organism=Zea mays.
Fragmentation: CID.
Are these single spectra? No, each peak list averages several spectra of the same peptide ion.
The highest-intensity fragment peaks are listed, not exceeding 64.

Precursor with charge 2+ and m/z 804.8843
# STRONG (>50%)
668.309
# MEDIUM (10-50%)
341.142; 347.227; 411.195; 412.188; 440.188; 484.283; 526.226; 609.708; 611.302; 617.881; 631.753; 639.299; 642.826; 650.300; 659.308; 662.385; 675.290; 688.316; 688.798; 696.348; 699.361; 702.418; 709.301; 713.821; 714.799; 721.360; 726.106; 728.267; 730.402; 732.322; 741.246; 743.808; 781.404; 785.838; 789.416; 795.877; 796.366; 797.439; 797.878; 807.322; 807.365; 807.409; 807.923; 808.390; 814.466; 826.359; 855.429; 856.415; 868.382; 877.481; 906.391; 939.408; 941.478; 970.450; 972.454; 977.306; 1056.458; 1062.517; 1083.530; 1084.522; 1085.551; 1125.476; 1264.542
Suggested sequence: SSVHDIDNAADHLSK 99%
Elemental formula: C66H105N21O26 | Calculated mass: 1607.7540 Da | Bond coverage: 10 of 14
Labelled peaks:
347.227  y(3)+
411.195  b(4)+
484.283  y(4)+
526.226  b(5)+
611.302  a(6)+
631.753  b(12)++
639.299  b(6)+
659.308  y(12)-H2O++
668.309  y(12)++
688.316  b(13)++
795.877  precursor-H2O++
796.366  precursor-NH3++
855.429  y(8)+
868.382  b(8)+
939.408  b(9)+
970.450  y(9)+
1083.530  y(10)+
1084.522  y(10)+ isotope
1125.476  b(11)+